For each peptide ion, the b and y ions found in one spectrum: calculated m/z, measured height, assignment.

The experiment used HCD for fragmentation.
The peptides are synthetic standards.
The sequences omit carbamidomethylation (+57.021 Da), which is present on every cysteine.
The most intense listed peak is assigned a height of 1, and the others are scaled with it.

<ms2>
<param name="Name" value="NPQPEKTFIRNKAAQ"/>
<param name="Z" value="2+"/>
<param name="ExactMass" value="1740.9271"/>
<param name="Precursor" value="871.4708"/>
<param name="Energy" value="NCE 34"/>
<x>147.076 212.103 218.114 289.151 340.162 417.246 437.214 531.289 566.257 588.846 653.367 687.390 701.894 727.399 762.918 765.923 795.400 798.436 800.474 814.449 947.542 1048.590 1176.685 1211.653 1305.727 1402.780 1530.839</x>
<int>0.04 0.07 0.02 0.01 0.29 0.02 0.01 0.02 0.01 0.03 0.02 0.06 0.25 0.03 0.02 0.02 0.01 0.06 0.05 0.12 0.10 0.19 0.12 0.01 0.07 1.00 0.07</int>
<assignment>"y1+" "b2+" "y2+" "y3+" "b3+" "y4+" "b4+" "y5+" "b5+" "y10++" "y11++" "y6+" "y12++" "b12++" "b13++" "y13++" "b7+" "b14++" "y7+" "y14++" "y8+" "y9+" "y10+" "b10+" "y11+" "y12+" "y13+"</assignment>
</ms2>

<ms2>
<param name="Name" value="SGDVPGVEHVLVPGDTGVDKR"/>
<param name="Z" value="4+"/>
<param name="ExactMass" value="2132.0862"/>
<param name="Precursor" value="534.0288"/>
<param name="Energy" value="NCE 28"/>
<x>145.061 152.111 175.119 259.158 260.088 287.669 303.214 315.498 338.193 359.156 395.706 418.241 424.217 439.704 456.209 464.925 472.743 507.939 517.309 522.278 540.962 545.780 559.969 574.331 578.820 592.320 625.343 663.685 675.378 682.692 696.883 741.341 761.405 790.405 839.450 847.427 887.976 944.480 1043.548 1156.632 1189.621</x>
<int>0.10 0.01 0.01 0.01 0.59 0.01 0.10 0.01 0.08 0.10 0.01 0.01 0.01 0.01 0.01 0.01 0.54 0.01 0.01 0.05 0.01 0.01 0.06 0.04 0.02 1.00 0.06 0.02 0.03 0.02 0.02 0.01 0.01 0.01 0.01 0.03 0.05 0.14 0.01 0.01 0.01</int>
<assignment>"b2+" "y2++" "y1+" "y4++" "b3+" "y5++" "y2+" "y9+++" "y6++" "b4+" "y7++" "y3+" "y8++" "b9++" "b5+" "y13+++" "y9++" "y14+++" "y4+" "y10++" "y15+++" "b11++" "y16+++" "y5+" "y11++" "y17+++" "y18+++" "y19+++" "y6+" "y20+++" "y13++" "b8+" "y14++" "y7+" "y16++" "y8+" "y17++" "y9+" "y10+" "y11+" "b12+"</assignment>
</ms2>

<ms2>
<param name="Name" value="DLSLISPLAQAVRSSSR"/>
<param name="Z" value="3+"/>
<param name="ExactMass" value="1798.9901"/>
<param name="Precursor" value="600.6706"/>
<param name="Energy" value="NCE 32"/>
<x>175.119 229.118 316.150 381.714 429.234 436.215 445.744 481.262 537.804 542.318 586.331 629.350 629.847 686.389 691.385 742.931 762.422 786.447</x>
<int>0.02 0.14 0.13 0.01 0.06 0.01 0.01 0.01 0.01 0.02 0.36 0.01 1.00 0.84 0.01 0.27 0.01 0.62</int>
<assignment>"y1+" "b2+" "b3+" "y7++" "b4+" "y4+" "y8++" "y9++" "y10++" "b5+" "y11++" "b6+" "y12++" "y13++" "y6+" "y14++" "y7+" "y15++"</assignment>
</ms2>

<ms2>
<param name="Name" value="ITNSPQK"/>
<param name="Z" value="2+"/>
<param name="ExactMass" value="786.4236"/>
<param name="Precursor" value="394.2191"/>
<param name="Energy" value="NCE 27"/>
<x>147.113 215.139 372.224 459.256 573.299 674.347</x>
<int>0.56 0.14 0.32 0.14 0.51 1.00</int>
<assignment>"y1+" "b2+" "y3+" "y4+" "y5+" "y6+"</assignment>
</ms2>

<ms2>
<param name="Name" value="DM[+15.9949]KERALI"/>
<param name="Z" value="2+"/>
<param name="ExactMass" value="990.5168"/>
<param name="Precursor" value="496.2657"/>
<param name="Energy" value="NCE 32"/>
<x>132.102 245.186 263.070 338.658 365.235 374.176 391.165 430.718 438.752 472.324 520.207 601.367 676.308 729.462 747.345 860.429</x>
<int>0.30 0.14 0.26 0.05 0.31 0.17 0.01 0.37 1.00 0.18 0.02 0.55 0.03 0.84 0.08 0.09</int>
<assignment>"y1+" "y2+" "b2+" "b5++" "y6++" "b6++" "b3+" "b7++" "y7++" "y4+" "b4+" "y5+" "b5+" "y6+" "b6+" "b7+"</assignment>
</ms2>

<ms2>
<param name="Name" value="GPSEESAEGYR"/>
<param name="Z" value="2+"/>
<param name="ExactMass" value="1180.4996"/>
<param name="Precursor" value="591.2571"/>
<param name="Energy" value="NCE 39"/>
<x>155.081 175.119 242.114 395.204 524.246 595.283 682.315 811.358 940.401 1027.433</x>
<int>0.84 0.72 0.25 0.47 0.19 0.33 1.00 0.66 0.35 0.94</int>
<assignment>"b2+" "y1+" "b3+" "y3+" "y4+" "y5+" "y6+" "y7+" "y8+" "y9+"</assignment>
</ms2>

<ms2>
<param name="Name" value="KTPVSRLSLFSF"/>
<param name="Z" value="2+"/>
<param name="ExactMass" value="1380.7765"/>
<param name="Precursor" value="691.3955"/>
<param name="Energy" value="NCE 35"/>
<x>166.086 230.150 253.118 327.203 400.187 491.806 565.340 576.824 608.856 627.348 669.404 782.488 869.520 956.520 982.604 1055.588 1129.673 1152.641 1253.689</x>
<int>0.25 0.21 0.35 0.01 0.03 0.01 0.03 0.07 0.02 0.01 0.02 0.01 0.03 0.13 0.03 0.07 0.03 1.00 0.12</int>
<assignment>"y1+" "b2+" "y2+" "b3+" "y3+" "b9++" "b10++" "y10++" "b11++" "y11++" "b6+" "b7+" "b8+" "y8+" "b9+" "y9+" "b10+" "y10+" "y11+"</assignment>
</ms2>

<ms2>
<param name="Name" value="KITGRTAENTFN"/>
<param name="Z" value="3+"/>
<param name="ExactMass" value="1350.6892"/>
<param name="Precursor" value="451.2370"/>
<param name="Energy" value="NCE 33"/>
<x>133.061 242.186 278.682 280.129 329.206 343.234 364.724 429.246 486.267 536.791 556.357 610.325 657.404 728.441 857.484 971.527 1072.575</x>
<int>1.00 0.03 0.01 0.04 0.01 0.01 0.03 0.07 0.19 0.19 0.01 0.02 0.01 0.01 0.02 0.03 0.03</int>
<assignment>"y1+" "b2+" "b5++" "y2+" "b6++" "b3+" "b7++" "b8++" "b9++" "b10++" "b5+" "b11++" "b6+" "b7+" "b8+" "b9+" "b10+"</assignment>
</ms2>

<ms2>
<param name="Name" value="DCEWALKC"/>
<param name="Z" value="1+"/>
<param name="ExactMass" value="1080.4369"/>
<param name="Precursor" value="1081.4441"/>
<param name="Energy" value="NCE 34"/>
<x>179.048 276.065 307.143 405.107 420.228 491.265 591.187 662.224 677.344 775.308 806.387 966.417</x>
<int>0.12 0.39 0.49 1.00 0.21 0.13 0.39 0.60 0.07 0.08 0.01 0.01</int>
<assignment>"y1+" "b2+" "y2+" "b3+" "y3+" "y4+" "b4+" "b5+" "y5+" "b6+" "y6+" "y7+"</assignment>
</ms2>

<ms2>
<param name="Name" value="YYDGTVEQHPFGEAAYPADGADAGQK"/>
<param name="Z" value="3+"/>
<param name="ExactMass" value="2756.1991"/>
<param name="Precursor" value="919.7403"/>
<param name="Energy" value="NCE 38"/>
<x>147.113 275.171 327.134 332.193 403.230 442.161 465.220 518.257 589.294 600.230 646.315 682.310 761.342 762.326 832.380 929.432 956.400 1092.496 1163.533 1664.755 1665.718</x>
<int>0.21 0.10 0.22 0.43 0.70 0.16 0.18 0.30 0.10 0.04 0.53 0.05 0.41 0.14 0.36 1.00 0.03 0.14 0.04 0.05 0.05</int>
<assignment>"y1+" "y2+" "b2+" "y3+" "y4+" "b3+" "y10++" "y5+" "y6+" "b5+" "y7+" "y14++" "y8+" "b13++" "y9+" "y10+" "b8+" "y11+" "y12+" "y17+" "b15+"</assignment>
</ms2>

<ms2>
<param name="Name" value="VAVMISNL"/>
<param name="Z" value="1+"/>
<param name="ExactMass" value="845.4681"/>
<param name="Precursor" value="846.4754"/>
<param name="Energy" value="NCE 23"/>
<x>171.113 246.145 270.181 333.177 401.222 446.261 514.306 577.301 601.338 676.370 715.381 747.407</x>
<int>0.01 0.06 0.24 0.10 0.67 0.32 1.00 0.32 0.28 0.17 0.28 0.02</int>
<assignment>"b2+" "y2+" "b3+" "y3+" "b4+" "y4+" "b5+" "y5+" "b6+" "y6+" "b7+" "y7+"</assignment>
</ms2>

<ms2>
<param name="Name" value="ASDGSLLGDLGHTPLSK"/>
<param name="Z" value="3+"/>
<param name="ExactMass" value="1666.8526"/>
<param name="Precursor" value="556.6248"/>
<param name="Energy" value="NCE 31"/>
<x>147.113 159.076 234.145 274.103 370.208 426.751 444.282 484.264 512.775 545.329 569.317 625.859 661.323 669.375 697.886 739.410 755.399 798.915 967.521 1024.542 1137.626</x>
<int>0.54 0.58 0.24 0.08 0.05 0.14 0.46 0.20 0.62 0.20 1.00 0.54 0.48 0.30 0.51 0.33 0.80 0.40 0.10 0.61 0.24</int>
<assignment>"y1+" "b2+" "y2+" "b3+" "y7++" "y8++" "y4+" "y9++" "y10++" "y5+" "y11++" "y12++" "b14++" "y13++" "y14++" "y7+" "y15++" "y16++" "y9+" "y10+" "y11+"</assignment>
</ms2>

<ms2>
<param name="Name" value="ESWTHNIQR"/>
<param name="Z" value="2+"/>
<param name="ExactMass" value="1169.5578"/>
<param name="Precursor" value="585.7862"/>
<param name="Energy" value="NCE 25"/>
<x>175.119 217.082 303.178 334.185 384.709 403.161 416.262 477.749 504.209 521.265 530.305 641.268 667.363 755.311 768.411 868.395 954.490 996.453</x>
<int>0.30 0.04 0.25 0.49 0.42 0.06 0.16 0.99 0.08 0.77 0.75 0.08 1.00 0.07 1.00 0.09 0.10 0.07</int>
<assignment>"y1+" "b2+" "y2+" "y5++" "y6++" "b3+" "y3+" "y7++" "b4+" "y8++" "y4+" "b5+" "y5+" "b6+" "y6+" "b7+" "y7+" "b8+"</assignment>
</ms2>